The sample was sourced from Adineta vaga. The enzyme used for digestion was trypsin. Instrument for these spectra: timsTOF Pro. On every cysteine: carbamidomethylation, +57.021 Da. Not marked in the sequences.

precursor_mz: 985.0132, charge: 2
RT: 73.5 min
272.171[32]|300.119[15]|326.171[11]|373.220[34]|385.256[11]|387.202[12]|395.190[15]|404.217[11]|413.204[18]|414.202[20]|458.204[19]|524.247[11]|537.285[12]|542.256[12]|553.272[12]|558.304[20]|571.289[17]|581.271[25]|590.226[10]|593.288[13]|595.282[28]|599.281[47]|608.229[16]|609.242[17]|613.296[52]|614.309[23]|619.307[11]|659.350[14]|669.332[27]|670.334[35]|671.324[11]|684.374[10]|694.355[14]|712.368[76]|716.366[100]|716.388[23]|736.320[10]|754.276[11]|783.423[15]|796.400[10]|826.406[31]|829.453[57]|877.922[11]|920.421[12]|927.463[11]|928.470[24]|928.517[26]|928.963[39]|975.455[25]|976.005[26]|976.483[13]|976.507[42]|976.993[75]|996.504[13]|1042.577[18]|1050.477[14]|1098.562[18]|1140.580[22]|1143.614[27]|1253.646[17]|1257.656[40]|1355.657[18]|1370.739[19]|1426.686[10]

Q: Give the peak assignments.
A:
- 373.220: y_3 +PTR
- 558.304: y_5 +GQ
- 659.350: y_6 +T
- 716.366: y_7 +G
- 829.453: y_8 +L
- 928.517: y_9 +V
- 1042.577: y_10 +N
- 1143.614: y_11 +T
- 1257.656: y_12 +N
- 1370.739: y_13 +L
- 928.470: y_17++
- 326.171: b_3 +LPD
- 413.204: b_4 +S
- 599.281: b_5 +W
- 712.368: b_6 +L
- 826.406: b_7 +N
- 927.463: b_8 +T
- 1140.580: b_10 +NV
- 1253.646: b_11 +L
- 395.190: b_4-H2O
- 581.271: b_5-H2O
- 694.355: b_6-H2O
- 571.289: a_5
- 684.374: a_6
- 976.005: precursor-H2O++
- 976.507: precursor-NH3++
- 300.119: int(PDS)
- 387.202: int(SWL)
- 928.963: y_17++ iso1

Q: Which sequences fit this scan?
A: {"LPDSWLNTNVLGTGQPTR": 0.99}